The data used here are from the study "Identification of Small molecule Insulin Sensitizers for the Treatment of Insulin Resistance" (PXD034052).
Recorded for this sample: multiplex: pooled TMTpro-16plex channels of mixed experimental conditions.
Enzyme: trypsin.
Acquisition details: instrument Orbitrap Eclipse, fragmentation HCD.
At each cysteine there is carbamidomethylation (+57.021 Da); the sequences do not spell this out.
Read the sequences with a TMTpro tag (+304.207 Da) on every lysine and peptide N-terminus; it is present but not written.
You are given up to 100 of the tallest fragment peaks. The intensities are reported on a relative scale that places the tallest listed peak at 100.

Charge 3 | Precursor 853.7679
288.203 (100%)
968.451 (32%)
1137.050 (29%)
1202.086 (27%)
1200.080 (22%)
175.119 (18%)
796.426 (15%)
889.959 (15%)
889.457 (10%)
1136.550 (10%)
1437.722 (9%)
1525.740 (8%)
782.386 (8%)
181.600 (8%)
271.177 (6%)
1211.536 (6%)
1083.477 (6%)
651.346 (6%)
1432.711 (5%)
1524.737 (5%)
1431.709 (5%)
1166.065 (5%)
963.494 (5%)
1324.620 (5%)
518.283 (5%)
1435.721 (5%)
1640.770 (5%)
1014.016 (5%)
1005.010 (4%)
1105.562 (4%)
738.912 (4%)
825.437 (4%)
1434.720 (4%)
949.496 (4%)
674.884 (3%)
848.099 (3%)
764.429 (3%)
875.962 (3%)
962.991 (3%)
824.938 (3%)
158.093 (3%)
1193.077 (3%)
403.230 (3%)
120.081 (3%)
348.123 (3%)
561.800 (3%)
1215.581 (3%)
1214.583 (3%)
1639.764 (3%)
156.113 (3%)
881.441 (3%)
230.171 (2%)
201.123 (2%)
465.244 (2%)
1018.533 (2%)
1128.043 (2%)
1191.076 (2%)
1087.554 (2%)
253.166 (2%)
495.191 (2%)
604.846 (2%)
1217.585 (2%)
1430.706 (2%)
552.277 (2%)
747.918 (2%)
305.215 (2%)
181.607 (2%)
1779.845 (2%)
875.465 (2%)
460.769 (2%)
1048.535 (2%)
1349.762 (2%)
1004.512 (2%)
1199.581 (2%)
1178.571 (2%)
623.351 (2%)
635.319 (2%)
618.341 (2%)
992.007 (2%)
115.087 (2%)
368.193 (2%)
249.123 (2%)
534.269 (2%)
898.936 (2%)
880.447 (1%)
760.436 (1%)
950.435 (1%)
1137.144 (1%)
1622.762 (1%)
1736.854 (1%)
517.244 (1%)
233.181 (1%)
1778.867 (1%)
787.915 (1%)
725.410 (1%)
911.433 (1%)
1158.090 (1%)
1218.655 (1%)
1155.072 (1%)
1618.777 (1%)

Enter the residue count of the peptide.
19 residues.

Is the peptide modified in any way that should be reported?
The answer is no.

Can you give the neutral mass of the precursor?
Subtract 1.00728 from the m/z and multiply the result by 3: 2558.282 Da.

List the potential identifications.
#1 CSVIRDSLLQDGEFTMDLR (0.99)

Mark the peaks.
ion	m/z
y1	175.119
y2	288.203
y3	403.230
y4	534.269
y5	635.319
y6	782.386
y7	911.433
y8	968.451
y9	1083.477
y10	1211.536
y11	1324.620
y13	1524.737
y14	1639.764
y17²⁺	1004.512
b1	465.244
b2	552.277
b3	651.346
b4	764.429
b5²⁺	460.769
b6²⁺	518.283
b7²⁺	561.800
b8²⁺	618.341
b9²⁺	674.884
b10²⁺	738.912
b11²⁺	796.426
b12²⁺	824.938
b13²⁺	889.457
b14²⁺	962.991
b17²⁺	1136.550
y1-NH3	158.093
y2-NH3	271.177
y4-NH3	517.244
y8-H2O	950.435
b6-NH3	1018.533
b7-NH3	1105.562
b8-NH3	1218.655
b11-NH3²⁺	787.915
b13-H2O²⁺	880.447
b15-NH3²⁺	1005.010
b17-NH3²⁺	1128.043
a3	623.351
prec-NH3³⁺	848.099
int. SL	201.123
int. FT	249.123
int. TMD	348.123
int. FTMD	495.191
immonium F	120.081
intact tag	305.215
b12²⁺ M+1	825.437
b13²⁺ M+1	889.959
b14²⁺ M+1	963.494
y13 M+1	1525.740
y14 M+1	1640.770

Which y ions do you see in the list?
y1, y2, y3, y4, y5, y6, y7, y8, y9, y10, y11, y13, y14 and y17.